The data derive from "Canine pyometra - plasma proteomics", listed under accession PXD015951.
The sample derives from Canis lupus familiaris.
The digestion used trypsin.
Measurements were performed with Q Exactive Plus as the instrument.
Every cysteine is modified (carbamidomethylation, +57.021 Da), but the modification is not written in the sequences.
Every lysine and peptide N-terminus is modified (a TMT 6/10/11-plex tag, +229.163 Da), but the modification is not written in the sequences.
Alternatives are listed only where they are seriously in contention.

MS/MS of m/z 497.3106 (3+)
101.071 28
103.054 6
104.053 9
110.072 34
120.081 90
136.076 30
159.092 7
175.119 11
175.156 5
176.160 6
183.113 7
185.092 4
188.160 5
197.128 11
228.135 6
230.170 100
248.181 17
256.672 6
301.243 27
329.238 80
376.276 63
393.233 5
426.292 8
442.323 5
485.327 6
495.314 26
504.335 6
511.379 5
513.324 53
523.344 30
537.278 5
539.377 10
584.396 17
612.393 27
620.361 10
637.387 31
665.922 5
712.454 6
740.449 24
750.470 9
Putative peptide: VPSVQINFK
Confidence: near certain
Modified residues: only the fixed ones
Molecular formula: C64[13C]8H118N14[15N]2O17
Calculated mass: 1488.9070 Da
Error: +2.0 ppm
Matched intensity: 77%
Bond coverage: 8 of 8
Source protein: Apolipoprotein B (APOB, A0A8I3S4D1)
Position in protein: 2621-2629
Organism: Canis lupus
Order taken from the database: none
Annotated peaks: 101.071 = imm(Q), 120.081 = imm(F), 185.092 = internal-PS, 228.135 = internal-VQ, 230.170 = tag ion, 301.243 = a1, 329.238 = b1, 376.276 = y1, 426.292 = b2, 485.327 = a3, 495.314 = b3-H2O, 513.324 = b3, 523.344 = y2, 584.396 = a4, 612.393 = b4, 620.361 = y3-NH3, 637.387 = y3, 712.454 = a5, 740.449 = b5, 750.470 = y4